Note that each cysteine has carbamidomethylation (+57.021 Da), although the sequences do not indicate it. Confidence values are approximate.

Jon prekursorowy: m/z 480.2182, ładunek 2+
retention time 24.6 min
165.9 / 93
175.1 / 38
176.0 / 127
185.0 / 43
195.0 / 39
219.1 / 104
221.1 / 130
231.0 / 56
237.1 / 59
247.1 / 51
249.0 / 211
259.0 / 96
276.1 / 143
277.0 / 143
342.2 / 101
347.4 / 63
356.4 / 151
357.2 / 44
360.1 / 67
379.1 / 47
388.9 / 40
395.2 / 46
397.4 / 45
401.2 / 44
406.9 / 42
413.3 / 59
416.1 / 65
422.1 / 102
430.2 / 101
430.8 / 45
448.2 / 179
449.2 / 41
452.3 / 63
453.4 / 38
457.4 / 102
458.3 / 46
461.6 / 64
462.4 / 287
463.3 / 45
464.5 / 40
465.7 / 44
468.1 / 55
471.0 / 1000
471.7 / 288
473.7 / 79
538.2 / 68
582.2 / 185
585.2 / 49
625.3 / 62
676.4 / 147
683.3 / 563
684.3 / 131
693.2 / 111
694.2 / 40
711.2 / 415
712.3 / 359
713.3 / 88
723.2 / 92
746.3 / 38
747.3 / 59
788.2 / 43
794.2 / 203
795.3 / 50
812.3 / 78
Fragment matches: 165.9 -> y1 | 237.1 -> y2 | 422.1 -> y4 | 582.2 -> y5 | 711.2 -> y6 | 812.3 -> y7 | 249.0 -> b2 | 538.2 -> b4 | 723.2 -> b6 | 794.2 -> b7 | 219.1 -> y2-H2O | 693.2 -> y6-H2O | 231.0 -> b2-H2O | 360.1 -> b3-H2O | 221.1 -> a2 | 471.0 -> precursor-H2O++
Peptide: FTECGKAF 99%
Modifications: only the fixed ones; Elemental formula: C43H62N10O13S; Theoretical neutral mass: 958.4219 Da; Matched intensity: 39%; Precursor neutral mass: 958.422 Da; Cleavage: one end was not made by the enzyme

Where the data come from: Sample details: run type: standard; material: synthetic tryptic peptide pool. Measured on Orbitrap Fusion ETD (CID). Fragment tolerance: 0.5 m/z. Material: synthetic peptides.